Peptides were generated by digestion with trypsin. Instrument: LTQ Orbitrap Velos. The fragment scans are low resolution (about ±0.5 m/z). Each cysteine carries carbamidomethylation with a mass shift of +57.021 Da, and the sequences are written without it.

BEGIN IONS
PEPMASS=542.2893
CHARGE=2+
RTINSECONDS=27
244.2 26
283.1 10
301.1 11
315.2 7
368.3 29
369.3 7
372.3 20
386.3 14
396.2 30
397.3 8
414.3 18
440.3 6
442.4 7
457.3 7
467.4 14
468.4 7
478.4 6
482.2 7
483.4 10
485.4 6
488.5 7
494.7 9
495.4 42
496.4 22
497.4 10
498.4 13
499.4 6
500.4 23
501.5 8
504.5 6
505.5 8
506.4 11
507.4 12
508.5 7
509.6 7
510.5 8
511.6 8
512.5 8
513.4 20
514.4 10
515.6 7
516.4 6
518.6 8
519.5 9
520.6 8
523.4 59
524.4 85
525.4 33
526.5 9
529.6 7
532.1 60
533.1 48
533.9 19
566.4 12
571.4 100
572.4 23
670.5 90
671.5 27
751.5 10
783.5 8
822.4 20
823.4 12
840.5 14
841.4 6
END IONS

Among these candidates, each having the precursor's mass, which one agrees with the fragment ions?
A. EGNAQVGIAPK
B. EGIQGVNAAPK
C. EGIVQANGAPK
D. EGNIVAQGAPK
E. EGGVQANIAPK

Selected: D, EGNIVAQGAPK. Ion matches (b and y): 8 for A, 6 for B, 4 for C, 11 for D and 3 for E.

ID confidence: 0.99
What each peak is:
y2: 244.2
b3-18: 283.1
b3: 301.1
y3: 315.2
y4: 372.3
a4: 386.3
b4-18: 396.2
b4: 414.3
a5: 485.4
b5-18: 495.4
y5: 500.4
y5 isotope: 501.5
b5: 513.4
b6-18: 566.4
y6: 571.4
y6 isotope: 572.4
y7: 670.5
y7 isotope: 671.5
b8-18: 751.5
y8: 783.5
b9-18: 822.4
b9: 840.5
b9 isotope: 841.4